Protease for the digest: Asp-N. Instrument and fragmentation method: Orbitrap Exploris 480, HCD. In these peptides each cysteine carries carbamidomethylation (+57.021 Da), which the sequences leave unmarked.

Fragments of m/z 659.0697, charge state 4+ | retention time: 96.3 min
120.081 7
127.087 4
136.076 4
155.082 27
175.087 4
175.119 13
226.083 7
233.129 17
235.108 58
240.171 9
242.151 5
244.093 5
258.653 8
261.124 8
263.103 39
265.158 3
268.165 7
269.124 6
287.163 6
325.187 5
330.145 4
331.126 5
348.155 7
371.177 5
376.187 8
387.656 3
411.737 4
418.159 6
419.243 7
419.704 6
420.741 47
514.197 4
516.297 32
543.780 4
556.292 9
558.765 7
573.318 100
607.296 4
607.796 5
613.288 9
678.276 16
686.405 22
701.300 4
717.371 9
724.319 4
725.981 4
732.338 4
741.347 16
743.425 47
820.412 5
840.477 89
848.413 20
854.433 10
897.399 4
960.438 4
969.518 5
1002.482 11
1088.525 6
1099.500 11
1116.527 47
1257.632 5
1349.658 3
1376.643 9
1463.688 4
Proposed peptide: DFLQGRMPGNPYSSNEPGIGPLMR
Match confidence: 0.99
Mods: none | Chemical formula: C114H177N33O35S2 | Precursor error: -1.1 ppm | Bonds covered: 17 of 23 | Order taken from the database: D1-F2, Q4-R6, P8-G9, S14-N15, L22-M23
Identified fragments:
120.081 7 F immonium
127.087 4 internal-PG-CO
136.076 4 Y immonium
155.082 27 internal-PG
175.087 4 unknown
175.119 13 y_1
226.083 7 internal-NE-H2O
233.129 17 internal-PY-CO
235.108 58 a_2
240.171 9 unknown
242.151 5 internal-LQ
244.093 5 internal-NE
258.653 8 y_4++
261.124 8 internal-PY
263.103 39 b_2
265.158 3 unknown
268.165 7 internal-PGI
269.124 6 internal-PGN
287.163 6 y_5++
325.187 5 internal-PGIG
330.145 4 internal-PYS-H2O
331.126 5 internal-SNE
348.155 7 internal-PYS
371.177 5 unknown
376.187 8 b_3
387.656 3 unknown
411.737 4 unknown
418.159 6 internal-SSNE
419.243 7 y_3
419.704 6 unknown
420.741 47 y_8++
514.197 4 unknown
516.297 32 y_4
543.780 4 unknown
556.292 9 y_5-NH3
558.765 7 b_10++
573.318 100 y_5
607.296 4 b_11++
607.796 5 b_11++ isotope
613.288 9 unknown
678.276 16 internal-PYSSNE
686.405 22 y_6
701.300 4 unknown
717.371 9 b_6
724.319 4 unknown
725.981 4 unknown
732.338 4 b_13++
741.347 16 unknown
743.425 47 y_7
820.412 5 a_7
840.477 89 y_8
848.413 20 b_7
854.433 10 unknown
897.399 4 b_16++
960.438 4 unknown
969.518 5 y_9
1002.482 11 b_9
1088.525 6 a_10
1099.500 11 b_10-NH3
1116.527 47 b_10
1257.632 5 y_12
1349.658 3 unknown
1376.643 9 b_12
1463.688 4 b_13